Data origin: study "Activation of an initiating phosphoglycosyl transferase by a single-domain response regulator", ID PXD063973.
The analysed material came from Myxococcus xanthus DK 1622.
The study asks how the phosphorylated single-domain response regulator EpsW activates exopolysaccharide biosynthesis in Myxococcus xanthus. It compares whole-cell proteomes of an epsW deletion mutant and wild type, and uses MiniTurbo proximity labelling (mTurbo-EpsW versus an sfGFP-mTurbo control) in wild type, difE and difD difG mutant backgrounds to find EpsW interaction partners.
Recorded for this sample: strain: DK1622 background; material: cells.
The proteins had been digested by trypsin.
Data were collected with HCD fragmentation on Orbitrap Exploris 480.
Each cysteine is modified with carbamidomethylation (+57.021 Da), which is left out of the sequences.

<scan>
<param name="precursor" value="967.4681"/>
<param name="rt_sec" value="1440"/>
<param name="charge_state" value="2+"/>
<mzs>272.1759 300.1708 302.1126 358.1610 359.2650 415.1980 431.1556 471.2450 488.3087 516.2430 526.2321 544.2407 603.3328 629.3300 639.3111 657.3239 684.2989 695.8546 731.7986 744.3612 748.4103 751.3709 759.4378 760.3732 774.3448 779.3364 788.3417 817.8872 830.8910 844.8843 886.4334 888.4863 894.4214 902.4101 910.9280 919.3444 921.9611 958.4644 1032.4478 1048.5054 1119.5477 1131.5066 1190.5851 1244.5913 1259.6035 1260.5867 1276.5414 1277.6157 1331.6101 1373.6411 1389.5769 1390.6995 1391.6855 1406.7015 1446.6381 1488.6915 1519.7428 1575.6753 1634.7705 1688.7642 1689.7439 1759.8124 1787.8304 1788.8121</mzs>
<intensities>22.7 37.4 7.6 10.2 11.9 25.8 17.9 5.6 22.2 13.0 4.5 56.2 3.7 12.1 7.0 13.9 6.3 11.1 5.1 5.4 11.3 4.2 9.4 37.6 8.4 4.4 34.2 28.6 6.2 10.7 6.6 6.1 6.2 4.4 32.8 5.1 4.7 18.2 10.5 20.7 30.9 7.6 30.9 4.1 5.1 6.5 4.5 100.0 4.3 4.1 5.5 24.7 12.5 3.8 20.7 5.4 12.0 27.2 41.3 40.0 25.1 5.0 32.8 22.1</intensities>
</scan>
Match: IWDEISAACERDEIVK (99%)
Mods: only the fixed ones
Elemental formula: C83H132N22O29S
Intensity explained: 84%
Cleavages seen: 15 of 15
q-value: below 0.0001
Protein: Small ribosomal subunit protein bS1 (rpsA, Q1D5U8)
Taxon: Myxococcus xanthus
Fragment annotation: y3 at 359.2650, y4 at 488.3087, y5 at 603.3328, y6 at 759.4378, y7 at 888.4863, y8 at 1048.5054, y9 at 1119.5477, y10 at 1190.5851, y11 at 1277.6157, y11^2 at 639.3111, y12 at 1390.6995, y12^2 at 695.8546, y13 at 1519.7428, y13^2 at 760.3732, y14 at 1634.7705, y14^2 at 817.8872, y15^2 at 910.9280, b2 at 300.1708, b3 at 415.1980, b4 at 544.2407, b5 at 657.3239, b6 at 744.3612, b8 at 886.4334, b11 at 1331.6101, b12 at 1446.6381, b13 at 1575.6753, b13^2 at 788.3417, b14 at 1688.7642, b14^2 at 844.8843, b15 at 1787.8304, b15^2 at 894.4214, y8-NH3^2 at 516.2430, y11-H2O at 1259.6035, y11-NH3 at 1260.5867, y13-H2O^2 at 751.3709, y15-NH3^2 at 902.4101, b4-H2O at 526.2321, b13-H2O^2 at 779.3364, a2 at 272.1759, a5 at 629.3300, parent-H2O^2 at 958.4644, WD internal at 302.1126, DEI internal at 358.1610, WDE internal at 431.1556